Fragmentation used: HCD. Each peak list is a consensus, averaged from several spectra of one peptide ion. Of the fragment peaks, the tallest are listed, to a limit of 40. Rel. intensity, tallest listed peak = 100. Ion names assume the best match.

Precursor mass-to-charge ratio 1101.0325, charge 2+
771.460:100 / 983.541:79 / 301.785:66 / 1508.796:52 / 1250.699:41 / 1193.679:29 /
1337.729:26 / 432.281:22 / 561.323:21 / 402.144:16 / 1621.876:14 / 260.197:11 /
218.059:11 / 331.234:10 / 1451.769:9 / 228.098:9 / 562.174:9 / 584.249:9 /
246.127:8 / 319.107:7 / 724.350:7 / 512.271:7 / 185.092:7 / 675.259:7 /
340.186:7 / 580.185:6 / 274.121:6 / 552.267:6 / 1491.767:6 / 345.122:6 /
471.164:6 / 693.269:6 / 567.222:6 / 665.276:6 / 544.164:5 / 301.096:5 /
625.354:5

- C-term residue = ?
  Lysine, written K.

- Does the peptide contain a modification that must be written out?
  Yes. Mods: carbamidomethylation on C2 and carbamidomethylation on C5.

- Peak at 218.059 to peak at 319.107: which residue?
  The separation is 101.048, consistent with threonine (T) at residue mass 101.048.

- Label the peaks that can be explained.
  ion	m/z
y2 +IK	260.197
y3 +A	331.234
y4 +T	432.281
y5 +E	561.323
y7 +PI	771.460
y9 +PD	983.541
y11 +PL	1193.679
y12 +G	1250.699
y13 +S	1337.729
y14 +N	1451.769
y15 +G	1508.796
y16 +I	1621.876
b2 +GC[Carbamidomethyl]	218.059
b3 +T	319.107
b5 +TC[Carbamidomethyl]	580.185
b6 +I	693.269
y15-NH3	1491.767
b3-H2O	301.096
b4-H2O	402.144
b5-H2O	562.174
b6-H2O	675.259
a6	665.276
int C[Carbamidomethyl]I-CO	246.127
int C[Carbamidomethyl]I	274.121
int PIE	340.186
int PIETA	512.271
int PDPIE	552.267
int PIETAI	625.354

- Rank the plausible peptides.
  {"GC[Carbamidomethyl]TTC[Carbamidomethyl]IGNSGPLPDPIETAIK": "99%"}

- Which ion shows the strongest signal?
  The peak at m/z 771.460 is assigned to y7, which represents the last 7 residues (PIETAIK), charge 1+.

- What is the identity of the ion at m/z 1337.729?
  Identity of m/z 1337.729: y13 - the last 13 residues (SGPLPDPIETAIK), charge 1+.

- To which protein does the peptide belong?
  Aconitate hydratase A (acnA, P25516), residues 500 to 520.

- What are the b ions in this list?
  b2, b3, b5 and b6.